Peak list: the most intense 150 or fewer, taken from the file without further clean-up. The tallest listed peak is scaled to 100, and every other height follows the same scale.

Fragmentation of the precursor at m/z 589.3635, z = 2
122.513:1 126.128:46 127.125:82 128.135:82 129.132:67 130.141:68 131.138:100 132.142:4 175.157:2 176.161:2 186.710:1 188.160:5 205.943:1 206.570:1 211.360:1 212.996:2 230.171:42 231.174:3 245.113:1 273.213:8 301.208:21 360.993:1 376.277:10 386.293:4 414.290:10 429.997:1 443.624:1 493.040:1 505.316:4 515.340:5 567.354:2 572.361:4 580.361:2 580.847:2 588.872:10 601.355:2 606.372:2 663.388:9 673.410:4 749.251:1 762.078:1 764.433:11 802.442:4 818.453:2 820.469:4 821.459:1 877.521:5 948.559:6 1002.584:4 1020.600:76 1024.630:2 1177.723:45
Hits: {"(tmt)-ALTGTEK(tmt)": "high"}
PTMs: a TMT 6/10/11-plex tag on the N-terminus and a TMT 6/10/11-plex tag on K7
Precursor mass error: +0.4 ppm
Bond coverage: 6 of 6
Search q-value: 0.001
Source protein: Myelin proteolipid protein (Plp1, P60202)
Specificity: one end was not made by the enzyme
Order taken from the database: none
Assigned peaks: 126.128 tag reporter, 127.125 tag reporter, 128.135 tag reporter, 129.132 tag reporter, 130.141 tag reporter, 131.138 tag reporter, 132.142 tag reporter+i, 230.171 tag ion, 231.174 tag ion+i, 273.213 a1, 301.208 b1, 376.277 y1, 386.293 a2, 414.290 b2, 505.316 y2, 515.340 b3, 572.361 b4, 580.361 prec-H2O^2, 580.847 prec-NH3^2, 606.372 y3, 663.388 y4, 673.410 b5, 764.433 y5, 877.521 y6, 1177.723 prec

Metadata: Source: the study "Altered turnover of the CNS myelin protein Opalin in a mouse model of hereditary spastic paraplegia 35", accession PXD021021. The sample is from Mus musculus. Recorded for this sample: material: brain myelin; mixed conditions: wild type and FA2H knockout at 6, 13 and 17 months. Protease for the digest: trypsin. Mass spectrometer used: LTQ Orbitrap Velos. Fragment m/z values are singly charged equivalents where a charge could be assigned, and as recorded otherwise.